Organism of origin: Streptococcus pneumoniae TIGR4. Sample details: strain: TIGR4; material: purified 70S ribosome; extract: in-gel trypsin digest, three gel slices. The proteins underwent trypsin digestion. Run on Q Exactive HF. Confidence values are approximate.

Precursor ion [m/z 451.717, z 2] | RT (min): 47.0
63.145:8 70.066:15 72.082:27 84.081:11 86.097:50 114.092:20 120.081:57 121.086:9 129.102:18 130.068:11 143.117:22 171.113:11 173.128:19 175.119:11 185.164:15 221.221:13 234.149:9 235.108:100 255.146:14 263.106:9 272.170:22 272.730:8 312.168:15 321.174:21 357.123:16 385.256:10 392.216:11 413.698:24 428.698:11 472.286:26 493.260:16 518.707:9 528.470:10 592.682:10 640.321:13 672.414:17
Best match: DFFTASSK (0.99)
Mods: none
Calculated mass: 901.4181 Da
Explained intensity: 40%
Bonds covered: 5 of 7
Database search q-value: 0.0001
Source protein: Capsular polysaccharide biosynthesis protein (SP_1837, A0A0H2URM1)
Location: 150-157
Measured neutral mass: 901.419 Da
Order not shown by the fragments: D1-F2, S7-K8
Annotation:
63.145 8 unknown
70.066 15 unknown
72.082 27 unknown
84.081 11 imm(K-NH3)
86.097 50 unknown
114.092 20 unknown
120.081 57 imm(F)
121.086 9 imm(F) isotope
129.102 18 y1-H2O
130.068 11 unknown
143.117 22 unknown
171.113 11 unknown
173.128 19 unknown
175.119 11 unknown
185.164 15 unknown
221.221 13 unknown
234.149 9 y2
235.108 100 a2
255.146 14 unknown
263.106 9 b2
272.170 22 unknown
272.730 8 unknown
312.168 15 unknown
321.174 21 y3
357.123 16 unknown
385.256 10 unknown
392.216 11 y4
413.698 24 unknown
428.698 11 unknown
472.286 26 unknown
493.260 16 y5
518.707 9 unknown
528.470 10 unknown
592.682 10 unknown
640.321 13 y6
672.414 17 unknown